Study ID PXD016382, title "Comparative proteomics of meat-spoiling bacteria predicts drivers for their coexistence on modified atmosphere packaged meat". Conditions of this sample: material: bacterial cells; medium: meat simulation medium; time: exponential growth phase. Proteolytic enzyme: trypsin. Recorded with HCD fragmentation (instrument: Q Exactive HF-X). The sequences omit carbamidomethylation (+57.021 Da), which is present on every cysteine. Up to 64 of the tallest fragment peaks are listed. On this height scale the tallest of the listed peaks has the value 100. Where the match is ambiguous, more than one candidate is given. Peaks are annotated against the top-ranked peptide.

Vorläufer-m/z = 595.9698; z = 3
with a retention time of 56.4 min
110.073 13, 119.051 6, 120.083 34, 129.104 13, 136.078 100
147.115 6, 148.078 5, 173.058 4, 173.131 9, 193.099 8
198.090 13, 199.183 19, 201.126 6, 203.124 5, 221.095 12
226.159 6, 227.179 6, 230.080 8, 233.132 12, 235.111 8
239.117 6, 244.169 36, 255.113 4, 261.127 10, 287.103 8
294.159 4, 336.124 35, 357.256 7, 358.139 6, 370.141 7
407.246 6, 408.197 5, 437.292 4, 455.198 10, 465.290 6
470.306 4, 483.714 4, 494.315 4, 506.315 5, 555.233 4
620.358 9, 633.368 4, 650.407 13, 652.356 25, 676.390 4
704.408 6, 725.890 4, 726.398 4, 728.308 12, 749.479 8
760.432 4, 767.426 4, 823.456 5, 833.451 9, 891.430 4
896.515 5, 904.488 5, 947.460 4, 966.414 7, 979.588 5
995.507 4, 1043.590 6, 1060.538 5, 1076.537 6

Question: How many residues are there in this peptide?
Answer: Residue count: 15.

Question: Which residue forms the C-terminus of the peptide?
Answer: K = lysine.

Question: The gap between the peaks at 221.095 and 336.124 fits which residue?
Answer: The gap amounts to 115.029; the matching residue is aspartate (D) at residue mass 115.027.

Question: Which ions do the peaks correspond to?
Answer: 136.078 -> imm. Y, 244.169 -> y2, 336.124 -> b3, 120.083 -> imm. F, 652.356 -> y11^2+, 650.407 -> y6, 129.104 -> y1-H2O, 110.073 -> imm. H, 221.095 -> b2, 233.132 -> int. PY-CO, 261.127 -> int. PY, 620.358 -> y11-CH4SO^2+, 193.099 -> a2, 749.479 -> y7, 357.256 -> y3, 1043.590 -> y9, 226.159 -> y2-H2O, 147.115 -> y1, 407.246 -> int. GVHL, 896.515 -> y8, 979.588 -> y9-CH4SO, 408.197 -> int. FPY, 173.058 -> int. GD, 294.159 -> int. GVH, 726.398 -> y12^2+ 13C, 494.315 -> y4, 725.890 -> y12^2+, 555.233 -> int. PYFM[+15.9949]

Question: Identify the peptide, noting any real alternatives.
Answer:
- YGDFPYFM[+15.9949]VGVHLPK (confidence 99%)

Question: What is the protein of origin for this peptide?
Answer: Coproheme decarboxylase (hemQ, A0A1D2LJE6, Brochothrix thermosphacta), residues 224 to 238.

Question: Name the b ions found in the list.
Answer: b2 and b3.